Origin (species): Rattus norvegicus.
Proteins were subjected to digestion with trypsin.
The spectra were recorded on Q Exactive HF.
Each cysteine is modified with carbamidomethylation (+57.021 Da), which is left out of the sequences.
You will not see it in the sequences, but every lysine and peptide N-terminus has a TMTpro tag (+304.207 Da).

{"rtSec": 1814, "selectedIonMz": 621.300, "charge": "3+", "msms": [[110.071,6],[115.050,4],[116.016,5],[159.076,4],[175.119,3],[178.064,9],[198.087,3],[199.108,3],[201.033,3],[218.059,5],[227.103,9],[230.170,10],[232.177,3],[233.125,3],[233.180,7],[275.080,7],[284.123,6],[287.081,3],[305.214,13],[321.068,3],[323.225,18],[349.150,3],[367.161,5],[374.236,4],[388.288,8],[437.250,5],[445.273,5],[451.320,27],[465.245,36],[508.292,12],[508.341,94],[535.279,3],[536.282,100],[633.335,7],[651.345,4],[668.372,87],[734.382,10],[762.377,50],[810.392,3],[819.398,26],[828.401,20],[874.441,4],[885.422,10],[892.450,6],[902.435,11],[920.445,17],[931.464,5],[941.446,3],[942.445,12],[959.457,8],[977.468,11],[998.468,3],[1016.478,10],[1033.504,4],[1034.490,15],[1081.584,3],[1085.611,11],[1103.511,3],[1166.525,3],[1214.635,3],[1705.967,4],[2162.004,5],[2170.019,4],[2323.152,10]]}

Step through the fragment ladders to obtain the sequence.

Precursor m/z = 621.300, charge = 3+, neutral mass = 1860.878 Da.

Beginning at water plus a proton (19.018), read the y ions from the C-terminus:
y1 451.320: +432.302 = K(+304.21)
y2 508.341: +57.021 = G
y3 668.372: +160.031 = C(+57.02)
y4 828.401: +160.029 = C(+57.02)
y5 885.422: +57.021 = G
y6 942.445: +57.023 = G
Interval from the last y ion to the full peptide (MH+): 919.44 = unidentified residues

b ladder as read from the N-terminus, with a proton (1.007) as the base:
b1 465.245: +464.238 = C(+57.02) with the terminal +304.21
b2 536.282: +71.037 = A
b3 633.335: +97.053 = P
b4 762.377: +129.042 = E
b5 819.398: +57.021 = G
b6 920.445: +101.047 = T
b7 977.468: +57.023 = G
b8 1034.490: +57.022 = G

We match the spectrum to CAPEGTGGCCGK, calculated mass 1860.878 Da.

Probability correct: 99%
Interpreted peaks: y1 at 451.320; y2 at 508.341; y3 at 668.372; y4 at 828.401; y5 at 885.422; y6 at 942.445; b1 at 465.245; b2 at 536.282; b3 at 633.335; b4 at 762.377; b5 at 819.398; b6 at 920.445; b7 at 977.468; b8 at 1034.490; y3-NH3 at 651.345; y4-H2O at 810.392; b6-H2O at 902.435; b7-H2O at 959.457; b8-H2O at 1016.478; a1 at 437.250; a2 at 508.292; a4 at 734.382; a6 at 892.450; int GG at 115.050; int GT at 159.076; int PE-CO at 199.108; int GC at 218.059; int PE at 227.103; int GGC at 275.080; int PEG at 284.123; int CC at 321.068; whole tag at 305.214